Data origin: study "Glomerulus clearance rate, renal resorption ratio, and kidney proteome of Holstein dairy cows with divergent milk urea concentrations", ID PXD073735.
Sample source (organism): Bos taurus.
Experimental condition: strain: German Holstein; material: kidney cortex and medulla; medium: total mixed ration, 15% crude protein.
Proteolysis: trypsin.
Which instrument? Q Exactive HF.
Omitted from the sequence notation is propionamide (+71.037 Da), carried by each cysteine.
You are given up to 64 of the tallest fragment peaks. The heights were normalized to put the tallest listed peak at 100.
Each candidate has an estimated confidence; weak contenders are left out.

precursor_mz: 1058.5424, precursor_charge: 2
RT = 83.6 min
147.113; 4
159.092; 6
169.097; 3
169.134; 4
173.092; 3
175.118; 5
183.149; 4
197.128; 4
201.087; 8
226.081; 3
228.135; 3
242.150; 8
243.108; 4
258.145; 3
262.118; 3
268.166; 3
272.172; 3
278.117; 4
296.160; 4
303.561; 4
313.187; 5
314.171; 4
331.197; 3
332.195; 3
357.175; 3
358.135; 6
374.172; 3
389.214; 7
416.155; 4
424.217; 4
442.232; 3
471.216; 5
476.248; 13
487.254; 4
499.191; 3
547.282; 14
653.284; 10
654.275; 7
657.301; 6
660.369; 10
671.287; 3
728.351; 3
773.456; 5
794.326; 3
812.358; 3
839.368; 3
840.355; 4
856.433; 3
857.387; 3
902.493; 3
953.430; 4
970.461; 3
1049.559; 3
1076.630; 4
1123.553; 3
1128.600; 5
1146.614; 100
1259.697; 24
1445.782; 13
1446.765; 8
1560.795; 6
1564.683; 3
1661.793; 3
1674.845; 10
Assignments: {"y1": 147.113, "immonium W": 159.092, "a2": 173.092, "b2": 201.087, "int LQ": 242.150, "int QN": 243.108, "y2-NH3": 258.145, "b3-H2O": 296.160, "int ALQ": 313.187, "b3": 314.171, "y3": 332.195, "int QND": 358.135, "int PFE": 374.172, "y4": 389.214, "int NDW": 416.155, "b4-H2O": 424.217, "b4": 442.232, "int LQND": 471.216, "y5": 476.248, "int LPFE": 487.254, "y6": 547.282, "b6-H2O": 653.284, "b6-NH3": 654.275, "y7": 660.369, "y8": 773.456, "b7-H2O": 839.368, "b7-NH3": 840.355, "b7": 857.387, "y9": 902.493, "b8-NH3": 953.430, "b8": 970.461, "y10": 1049.559, "y11-H2O": 1128.600, "y11": 1146.614, "y12": 1259.697, "y13": 1445.782, "y14": 1560.795, "y15": 1674.845}
Sequence: EALQNDWLPFELLASGGQK, probability 0.99
Precursor error: +3.1 ppm | Explained intensity: 78% | Taxon: Bos taurus